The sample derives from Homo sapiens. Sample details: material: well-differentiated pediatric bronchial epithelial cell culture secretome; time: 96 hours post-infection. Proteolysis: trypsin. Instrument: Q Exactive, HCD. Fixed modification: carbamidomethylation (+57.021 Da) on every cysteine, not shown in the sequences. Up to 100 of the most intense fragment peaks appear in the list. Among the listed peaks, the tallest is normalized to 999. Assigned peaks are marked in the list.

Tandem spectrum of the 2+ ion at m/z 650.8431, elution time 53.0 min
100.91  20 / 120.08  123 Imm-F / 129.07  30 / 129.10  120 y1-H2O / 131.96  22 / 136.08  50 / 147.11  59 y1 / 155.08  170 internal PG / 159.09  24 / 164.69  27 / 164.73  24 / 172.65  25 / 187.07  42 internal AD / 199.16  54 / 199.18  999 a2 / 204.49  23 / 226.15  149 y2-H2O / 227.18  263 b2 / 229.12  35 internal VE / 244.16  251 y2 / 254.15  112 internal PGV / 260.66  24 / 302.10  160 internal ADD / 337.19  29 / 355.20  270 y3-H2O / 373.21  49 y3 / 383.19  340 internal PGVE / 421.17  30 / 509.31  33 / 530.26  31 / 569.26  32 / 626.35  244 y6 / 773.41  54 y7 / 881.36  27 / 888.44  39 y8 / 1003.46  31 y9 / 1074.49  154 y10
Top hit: LIADDFPGVEPK, near certain, 99%
Modifications: none | Theoretical neutral mass: 1299.6711 Da | Explained intensity: 88% | Bond coverage: 8 of 11 | Organism: Homo sapiens | Measured neutral mass: 1299.672 Da | Residues whose order the peaks leave open: P7-V9